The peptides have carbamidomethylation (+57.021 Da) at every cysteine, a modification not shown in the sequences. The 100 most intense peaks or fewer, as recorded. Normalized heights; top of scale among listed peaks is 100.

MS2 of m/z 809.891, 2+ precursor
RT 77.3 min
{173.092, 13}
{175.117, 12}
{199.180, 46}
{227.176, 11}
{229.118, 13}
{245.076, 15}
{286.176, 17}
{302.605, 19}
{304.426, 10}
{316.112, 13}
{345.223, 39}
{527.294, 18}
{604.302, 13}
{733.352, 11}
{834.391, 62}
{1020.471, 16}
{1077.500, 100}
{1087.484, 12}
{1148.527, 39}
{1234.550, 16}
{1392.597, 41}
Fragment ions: 1077.500 y10+; 834.391 y8+; 199.180 a2+; 1392.597 y13+; 1148.527 y11+; 345.223 y3+; 1020.471 y9+; 245.076 DE internal; 604.302 y6+; 229.118 LD internal; 316.112 DEA internal; 175.117 y1+; 227.176 b2+
Likeliest peptide: LLDEAGWTEGSDGIR
Chance of being right: 0.99
Mods: none
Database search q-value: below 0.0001
Precursor neutral mass: 1617.767 Da

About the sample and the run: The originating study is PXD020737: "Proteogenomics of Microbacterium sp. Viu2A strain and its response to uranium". Source species: Microbacterium sp. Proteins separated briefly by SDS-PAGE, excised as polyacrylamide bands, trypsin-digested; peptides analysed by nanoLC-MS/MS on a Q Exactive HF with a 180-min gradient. Experimental condition: strain: Viu2A. Digested with trypsin. The data come from Q Exactive HF.